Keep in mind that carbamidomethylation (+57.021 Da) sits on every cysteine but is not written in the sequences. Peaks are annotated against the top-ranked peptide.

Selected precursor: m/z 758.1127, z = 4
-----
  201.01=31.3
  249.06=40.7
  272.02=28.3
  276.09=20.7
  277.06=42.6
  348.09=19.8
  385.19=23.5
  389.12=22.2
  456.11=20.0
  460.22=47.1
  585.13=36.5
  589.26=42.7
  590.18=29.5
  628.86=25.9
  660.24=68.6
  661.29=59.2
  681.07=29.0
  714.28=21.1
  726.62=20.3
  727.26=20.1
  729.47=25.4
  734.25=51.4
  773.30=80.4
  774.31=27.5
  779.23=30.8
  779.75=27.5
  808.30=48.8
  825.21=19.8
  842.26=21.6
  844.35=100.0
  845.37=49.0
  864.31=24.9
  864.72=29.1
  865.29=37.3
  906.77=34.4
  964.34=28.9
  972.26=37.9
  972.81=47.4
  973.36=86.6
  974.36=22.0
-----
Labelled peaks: y_2 +EK (276.09), y_3 +I (389.12), y_4 +A (460.22), y_5 +E (589.26), y_6 +A (660.24), y_7 +I (773.30), y_8 +A (844.35), y_9 +E (973.36), b_2 +FE (277.06), b_3 +A (348.09), b_10++ (628.86), b_13++ +VSD (779.23), b_14++ +G (808.30), b_15++ +N (865.29), b_17++ +TN (972.81), b_19+++ +LE (729.47), a_2 (249.06), y_7 iso1 (774.31), y_8 iso1 (845.37), y_9 iso1 (974.36)
ID: FEAYGWHVQ(deam)HVSDGNTNLEAIAEAIEK (weak, 55%) or FEAYGWHVQHVSDGNTN(deam)LEAIAEAIEK (very weak, 20%) or FEAYGWHVQHVSDGN(deam)TNLEAIAEAIEK (very weak, 15%)
The peaks do not settle the modification site.

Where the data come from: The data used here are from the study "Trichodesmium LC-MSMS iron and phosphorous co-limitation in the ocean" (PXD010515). The biological source of the sample is Trichodesmium erythraeum IMS101. Recorded for this sample: strain: IMS101. Digestion: trypsin. Instrument = Orbitrap Fusion. Fragment m/z values are accurate only to about 0.5.